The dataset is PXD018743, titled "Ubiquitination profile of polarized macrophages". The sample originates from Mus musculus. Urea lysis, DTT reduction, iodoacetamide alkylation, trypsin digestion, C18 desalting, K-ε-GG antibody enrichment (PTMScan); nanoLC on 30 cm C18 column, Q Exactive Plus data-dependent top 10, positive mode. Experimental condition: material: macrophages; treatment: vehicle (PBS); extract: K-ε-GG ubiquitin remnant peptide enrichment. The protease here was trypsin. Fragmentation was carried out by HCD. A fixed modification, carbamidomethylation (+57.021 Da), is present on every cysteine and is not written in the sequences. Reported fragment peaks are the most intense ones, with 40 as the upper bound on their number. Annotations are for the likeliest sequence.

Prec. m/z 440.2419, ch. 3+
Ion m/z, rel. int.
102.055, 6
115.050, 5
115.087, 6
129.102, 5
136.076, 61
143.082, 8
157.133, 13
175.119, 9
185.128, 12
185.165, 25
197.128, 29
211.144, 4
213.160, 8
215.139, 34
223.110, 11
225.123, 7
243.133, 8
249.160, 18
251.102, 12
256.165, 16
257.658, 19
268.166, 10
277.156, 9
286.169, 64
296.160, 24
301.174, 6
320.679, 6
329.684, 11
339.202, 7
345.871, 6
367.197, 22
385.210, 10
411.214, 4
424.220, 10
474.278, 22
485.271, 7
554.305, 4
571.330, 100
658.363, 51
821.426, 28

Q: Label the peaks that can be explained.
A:
y1 +R	175.119
y3 +GK[GG]	474.278
y4 +P	571.330
y4^2	286.169
y5 +S	658.363
y5^2	329.684
y6 +Y	821.426
y6^2	411.214
b2 +EL	243.133
b4 +AA	385.210
y4-NH3	554.305
y5-H2O^2	320.679
b2-H2O	225.123
b3-H2O	296.160
b4-H2O	367.197
a1	102.055
a2	215.139
int(AA-CO)	115.087
int(AA)	143.082
int(LA-CO)	157.133
int(LA)	185.128
int(YS-CO)	223.110
int(LY-CO)	249.160
int(YS)	251.102
int(LAA)	256.165
int(LY)	277.156
immonium Y	136.076

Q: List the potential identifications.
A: {"ELAALYSPGK[GG]R": "secure"}

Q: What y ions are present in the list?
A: y1, y3, y4, y5 and y6.